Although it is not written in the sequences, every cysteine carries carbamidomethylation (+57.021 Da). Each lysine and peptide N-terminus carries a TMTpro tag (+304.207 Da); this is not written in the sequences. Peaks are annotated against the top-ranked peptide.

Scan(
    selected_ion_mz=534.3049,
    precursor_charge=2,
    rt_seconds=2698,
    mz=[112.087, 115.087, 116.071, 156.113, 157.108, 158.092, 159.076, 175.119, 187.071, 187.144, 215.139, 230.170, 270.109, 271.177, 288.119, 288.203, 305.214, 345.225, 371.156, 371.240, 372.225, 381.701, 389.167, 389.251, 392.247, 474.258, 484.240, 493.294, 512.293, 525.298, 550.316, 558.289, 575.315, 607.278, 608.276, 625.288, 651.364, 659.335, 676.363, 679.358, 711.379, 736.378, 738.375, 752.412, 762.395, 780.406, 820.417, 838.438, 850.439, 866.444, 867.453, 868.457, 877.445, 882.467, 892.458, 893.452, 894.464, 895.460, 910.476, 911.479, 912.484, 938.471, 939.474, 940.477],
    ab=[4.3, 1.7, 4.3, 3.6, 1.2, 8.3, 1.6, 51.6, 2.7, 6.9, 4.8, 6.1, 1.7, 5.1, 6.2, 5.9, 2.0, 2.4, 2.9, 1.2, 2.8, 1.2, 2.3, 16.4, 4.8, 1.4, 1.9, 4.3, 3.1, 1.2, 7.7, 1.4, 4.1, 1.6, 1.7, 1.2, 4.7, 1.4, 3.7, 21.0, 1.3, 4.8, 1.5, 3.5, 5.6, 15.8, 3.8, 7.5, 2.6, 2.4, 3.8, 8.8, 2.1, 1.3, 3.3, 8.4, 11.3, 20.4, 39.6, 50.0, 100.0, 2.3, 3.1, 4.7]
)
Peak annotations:
112.087 → imm. R-NH3
157.108 → y1-H2O+
158.092 → y1-NH3+
175.119 → y1+
270.109 → int. TGE-H2O
271.177 → y2-NH3+
288.119 → int. TGE
288.203 → y2+
305.214 → tag ion
371.240 → y3-H2O+
372.225 → y3-NH3+
389.167 → int. TGET
389.251 → y3+
392.247 → b1+
493.294 → b2+
525.298 → prec-H2O++
550.316 → b3+
558.289 → y5-NH3+
575.315 → y5+
651.364 → a4+
659.335 → y6-NH3+
676.363 → y6+
679.358 → b4+
752.412 → a5+
762.395 → b5-H2O+
780.406 → b5+
Top candidate: STGETIR, 0.99
Mods: only the fixed ones; Precursor error: +0.9 ppm; Matched intensity: 36%; Bonds covered: 6 of 6; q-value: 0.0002; From protein: T-complex protein 1 subunit alpha (TCP1, P17987); Protein positions: 12-18; Protein's organism: Homo sapiens; Precursor neutral mass: 1066.595 Da; Order taken from the database: none

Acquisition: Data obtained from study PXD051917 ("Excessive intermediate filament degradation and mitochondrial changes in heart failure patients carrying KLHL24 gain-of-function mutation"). The specimen is from Homo sapiens. Protease for the digest: trypsin. Acquisition: HCD on Orbitrap Exploris 480.